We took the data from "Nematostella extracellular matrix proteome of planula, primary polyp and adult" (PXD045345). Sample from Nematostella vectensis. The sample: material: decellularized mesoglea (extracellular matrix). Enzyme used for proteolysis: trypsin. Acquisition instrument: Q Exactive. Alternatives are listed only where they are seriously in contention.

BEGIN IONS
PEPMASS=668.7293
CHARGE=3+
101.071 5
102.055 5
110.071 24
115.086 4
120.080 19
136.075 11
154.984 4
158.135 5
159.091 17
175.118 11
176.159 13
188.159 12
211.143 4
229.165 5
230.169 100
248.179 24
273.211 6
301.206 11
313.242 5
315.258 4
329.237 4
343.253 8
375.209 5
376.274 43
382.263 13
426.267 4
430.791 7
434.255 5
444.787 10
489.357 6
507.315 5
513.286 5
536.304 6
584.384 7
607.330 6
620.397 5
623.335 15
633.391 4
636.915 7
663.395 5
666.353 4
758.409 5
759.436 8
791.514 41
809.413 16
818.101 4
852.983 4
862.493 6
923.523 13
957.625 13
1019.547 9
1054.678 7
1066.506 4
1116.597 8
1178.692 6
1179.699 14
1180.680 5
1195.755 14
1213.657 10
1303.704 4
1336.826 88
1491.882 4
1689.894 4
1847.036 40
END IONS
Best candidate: [TMT6plex]-GFK[TMT6plex]PPPLWSC[Carbamidomethyl]K[TMT6plex]
Probability: 99%
PTMs: a TMT 6/10/11-plex tag on the N-terminus, a TMT 6/10/11-plex tag on K3, carbamidomethylation on C10 and a TMT 6/10/11-plex tag on K11
Matched intensity: 40%
Cleavages seen: 8 of 10
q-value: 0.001
Neutral mass: 2003.166 Da
Matched peaks:
mz,ion
376.274,y1
536.304,y2
623.335,y3
809.413,y4
1019.547,y6
1116.597,y7
1213.657,y8
607.330,y8²⁺
434.255,b2
791.514,b3
444.787,b4²⁺
1195.755,b7
120.080,imm. F
159.091,imm. W
230.169,intact tag